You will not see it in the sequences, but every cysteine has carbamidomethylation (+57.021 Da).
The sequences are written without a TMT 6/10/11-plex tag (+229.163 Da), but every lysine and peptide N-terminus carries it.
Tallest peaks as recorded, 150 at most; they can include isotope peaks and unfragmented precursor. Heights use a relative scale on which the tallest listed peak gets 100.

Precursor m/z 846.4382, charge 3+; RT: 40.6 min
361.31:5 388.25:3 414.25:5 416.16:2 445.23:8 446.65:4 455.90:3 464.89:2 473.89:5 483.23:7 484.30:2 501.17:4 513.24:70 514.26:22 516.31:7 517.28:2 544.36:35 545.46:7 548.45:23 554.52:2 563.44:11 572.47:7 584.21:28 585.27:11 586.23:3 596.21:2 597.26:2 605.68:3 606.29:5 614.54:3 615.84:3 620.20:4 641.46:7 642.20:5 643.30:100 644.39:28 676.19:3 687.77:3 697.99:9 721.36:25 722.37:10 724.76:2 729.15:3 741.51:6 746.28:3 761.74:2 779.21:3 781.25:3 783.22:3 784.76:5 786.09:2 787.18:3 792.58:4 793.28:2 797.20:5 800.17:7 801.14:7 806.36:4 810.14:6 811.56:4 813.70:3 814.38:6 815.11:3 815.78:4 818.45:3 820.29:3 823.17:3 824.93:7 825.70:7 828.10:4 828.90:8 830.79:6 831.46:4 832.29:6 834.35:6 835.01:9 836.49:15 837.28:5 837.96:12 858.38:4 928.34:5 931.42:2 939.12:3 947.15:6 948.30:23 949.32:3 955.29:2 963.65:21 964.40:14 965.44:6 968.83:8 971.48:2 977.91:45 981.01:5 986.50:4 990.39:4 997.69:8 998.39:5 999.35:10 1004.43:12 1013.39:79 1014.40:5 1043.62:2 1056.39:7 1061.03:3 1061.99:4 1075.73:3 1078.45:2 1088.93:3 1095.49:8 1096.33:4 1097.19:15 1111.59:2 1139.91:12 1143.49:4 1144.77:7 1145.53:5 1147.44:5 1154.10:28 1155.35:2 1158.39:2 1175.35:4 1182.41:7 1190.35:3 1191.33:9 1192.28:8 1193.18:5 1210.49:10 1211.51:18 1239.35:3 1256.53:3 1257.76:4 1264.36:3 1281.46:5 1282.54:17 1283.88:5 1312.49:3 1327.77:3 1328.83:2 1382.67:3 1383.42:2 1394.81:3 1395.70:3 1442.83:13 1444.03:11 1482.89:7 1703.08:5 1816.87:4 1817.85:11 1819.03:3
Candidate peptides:
  SAGVVPTSQSLADMQDHAPAIGR (secure)
Modified residues: only the fixed ones; Molecular formula: C104[13C]4H178N31[15N]O36S; Error: +0.8 ppm; Intensity explained: 53%; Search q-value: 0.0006; Source protein: Proteasome adapter and scaffold protein ECM29 (Ecpas, Q6PDI5); Residues: 601-623; Organism: Mus musculus; Neutral mass: 2536.293 Da; Cleavage: one end was not made by the enzyme; Stretches of unproven order: S1-A2, P6-S8, M14-Q15, I21-R23
Assigned peaks:
388.25,b2
416.16,y4
445.23,b3
513.24,y5
514.26,y5 isotope
544.36,b4
545.46,b4 isotope
548.45,y10 2+
584.21,y6
585.27,y6 isotope
643.30,b5
644.39,b5 isotope
697.99,y13 2+
721.36,y7
722.37,y7 isotope
836.49,y8
928.34,b8
948.30,y18 2+
968.83,b17-H2O 2+ or b17-NH3 2+
977.91,b17 2+
1004.43,b18-NH3 2+ or b18-H2O 2+
1013.39,b18 2+
1056.39,b9
1095.49,y10
1096.33,y10 isotope
1097.19,b20 2+
1143.49,b10
1210.49,y11
1256.53,b11
1281.46,y12
1327.77,b12
1328.83,b12 isotope
1442.83,b13
1444.03,b13 isotope
1816.87,b16

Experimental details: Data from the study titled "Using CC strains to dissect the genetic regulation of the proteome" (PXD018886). Sample: Mus musculus. Peptides were generated by digestion with trypsin. How were the spectra acquired? On Orbitrap Fusion Lumos, using CID. Fragments were measured at unit resolution, so match them within 0.5 m/z.